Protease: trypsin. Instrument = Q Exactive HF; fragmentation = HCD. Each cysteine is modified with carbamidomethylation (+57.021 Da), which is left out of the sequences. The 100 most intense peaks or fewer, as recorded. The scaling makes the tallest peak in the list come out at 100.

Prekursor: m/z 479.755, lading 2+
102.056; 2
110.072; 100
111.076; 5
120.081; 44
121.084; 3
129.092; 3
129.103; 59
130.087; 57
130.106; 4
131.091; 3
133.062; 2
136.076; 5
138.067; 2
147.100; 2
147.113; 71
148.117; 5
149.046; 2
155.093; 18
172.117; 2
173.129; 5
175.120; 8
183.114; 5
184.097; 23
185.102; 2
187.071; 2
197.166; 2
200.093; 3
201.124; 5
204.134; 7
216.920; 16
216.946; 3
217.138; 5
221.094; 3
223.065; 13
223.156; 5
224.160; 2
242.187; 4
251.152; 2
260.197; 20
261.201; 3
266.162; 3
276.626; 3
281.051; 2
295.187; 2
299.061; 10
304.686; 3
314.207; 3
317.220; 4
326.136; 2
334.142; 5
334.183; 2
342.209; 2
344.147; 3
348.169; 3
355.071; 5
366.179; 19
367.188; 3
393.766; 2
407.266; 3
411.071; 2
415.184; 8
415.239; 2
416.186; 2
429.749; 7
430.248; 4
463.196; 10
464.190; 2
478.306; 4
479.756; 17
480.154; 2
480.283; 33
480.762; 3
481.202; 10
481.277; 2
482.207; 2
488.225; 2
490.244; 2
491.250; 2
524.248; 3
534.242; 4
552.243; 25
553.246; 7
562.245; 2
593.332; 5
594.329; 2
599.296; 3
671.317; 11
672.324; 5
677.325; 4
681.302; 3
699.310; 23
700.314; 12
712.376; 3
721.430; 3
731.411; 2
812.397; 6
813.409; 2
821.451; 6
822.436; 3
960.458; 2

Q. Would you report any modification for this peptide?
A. Yes. On the peptide: succinylation on K2.

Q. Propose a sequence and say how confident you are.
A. HK[Succinyl]DAFLK, near certain

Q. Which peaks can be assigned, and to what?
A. 110.072 -> imm. H | 111.076 -> imm. H isotope | 120.081 -> imm. F | 121.084 -> imm. F isotope | 129.103 -> y1-H2O | 130.087 -> y1-NH3 | 130.106 -> y1-H2O isotope | 131.091 -> y1-NH3 isotope | 147.113 -> y1 | 148.117 -> y1 isotope | 187.071 -> internal-DA | 242.187 -> y2-H2O | 260.197 -> y2 | 261.201 -> y2 isotope | 276.626 -> b4^2 | 334.142 -> internal-DAF | 344.147 -> internal-K[Succinyl]D | 348.169 -> b2-H2O | 366.179 -> b2 | 407.266 -> y3 | 415.184 -> internal-K[Succinyl]DA | 416.186 -> internal-K[Succinyl]DA isotope | 463.196 -> b3-H2O | 479.756 -> p^2 | 524.248 -> a4 | 552.243 -> b4 | 553.246 -> b4 isotope | 593.332 -> y5 | 671.317 -> a5 | 672.324 -> a5 isotope | 681.302 -> b5-H2O | 699.310 -> b5 | 700.314 -> b5 isotope | 812.397 -> b6 | 821.451 -> y6